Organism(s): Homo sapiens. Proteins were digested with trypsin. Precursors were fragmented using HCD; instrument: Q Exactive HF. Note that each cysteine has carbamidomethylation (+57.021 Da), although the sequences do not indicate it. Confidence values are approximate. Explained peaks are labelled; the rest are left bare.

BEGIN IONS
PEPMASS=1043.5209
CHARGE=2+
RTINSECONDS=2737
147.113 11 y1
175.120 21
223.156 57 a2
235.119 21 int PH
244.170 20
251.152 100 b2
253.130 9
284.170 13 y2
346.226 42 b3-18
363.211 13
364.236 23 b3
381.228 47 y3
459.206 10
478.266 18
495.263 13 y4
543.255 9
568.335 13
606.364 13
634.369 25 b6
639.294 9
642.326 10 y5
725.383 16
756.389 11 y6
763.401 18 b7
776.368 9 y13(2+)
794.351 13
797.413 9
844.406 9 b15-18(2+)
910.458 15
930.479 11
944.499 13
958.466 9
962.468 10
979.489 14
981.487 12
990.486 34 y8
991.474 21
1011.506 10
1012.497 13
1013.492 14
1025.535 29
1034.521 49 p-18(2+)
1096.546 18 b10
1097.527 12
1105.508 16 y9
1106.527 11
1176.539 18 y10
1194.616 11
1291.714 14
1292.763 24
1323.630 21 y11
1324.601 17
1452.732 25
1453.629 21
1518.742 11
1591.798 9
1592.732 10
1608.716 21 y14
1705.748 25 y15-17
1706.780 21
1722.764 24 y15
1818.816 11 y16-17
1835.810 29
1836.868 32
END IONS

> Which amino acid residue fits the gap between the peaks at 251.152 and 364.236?
Gap of 113.084 observed, consistent with residue mass 113.084 for leucine or isoleucine (L/I).

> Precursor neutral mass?
By the relation M = (m/z − 1.00728) × 2, M is 2085.027 Da.

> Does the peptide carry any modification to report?
No, nothing to report.

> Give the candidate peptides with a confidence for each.
HLLNGVEFADSFNFNPHK
Confidence in the match: 99%
Other contenders: none

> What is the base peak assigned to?
At m/z 251.152: b2, corresponding to the first 2 residues (HL), charge 1+.